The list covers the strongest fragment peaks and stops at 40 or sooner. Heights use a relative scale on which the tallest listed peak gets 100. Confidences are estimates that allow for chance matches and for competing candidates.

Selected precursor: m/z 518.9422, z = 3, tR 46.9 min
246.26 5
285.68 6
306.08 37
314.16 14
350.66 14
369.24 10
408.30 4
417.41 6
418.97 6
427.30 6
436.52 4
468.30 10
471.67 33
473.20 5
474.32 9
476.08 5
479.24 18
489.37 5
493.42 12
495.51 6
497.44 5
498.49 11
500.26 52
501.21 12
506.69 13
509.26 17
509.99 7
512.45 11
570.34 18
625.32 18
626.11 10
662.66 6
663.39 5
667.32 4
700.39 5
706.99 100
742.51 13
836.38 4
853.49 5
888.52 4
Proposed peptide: AAYWQHDIPAAIAK [near certain]
Elemental formula: C73H107N19O19
Calculated mass: 1553.7991 Da
Precursor mass error: +3.7 ppm
Intensity explained: 53%
Bond coverage: 6 of 13
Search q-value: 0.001
Protein match: Uncharacterized protein (BAE27_11745, A0A1E7YKJ9)
Identified fragments:
mz,ion
706.99,y12 2+
306.08,b3
471.67,y12 3+
570.34,y6
625.32,y11 2+
314.16,y3-NH3
742.51,y13 2+
493.42,b8 2+
468.30,y9 2+
474.32,b4-H2O
285.68,y6 2+
417.41,y11 3+
473.20,y5

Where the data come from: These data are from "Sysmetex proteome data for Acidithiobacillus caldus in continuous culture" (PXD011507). The sample analysed here came from Acidithiobacillus caldus. Sample details: strain: DSM 8584; genome: GCF_000175575.2; setting: axenic continuous culture, 38 °C; medium: Mackintosh basal salt medium with 5 mM potassium tetrathionate, pH 2.0. Protein cleavage by trypsin. Instrument: LTQ Orbitrap Elite, CID. Expect fragment mass errors of up to 0.5 m/z.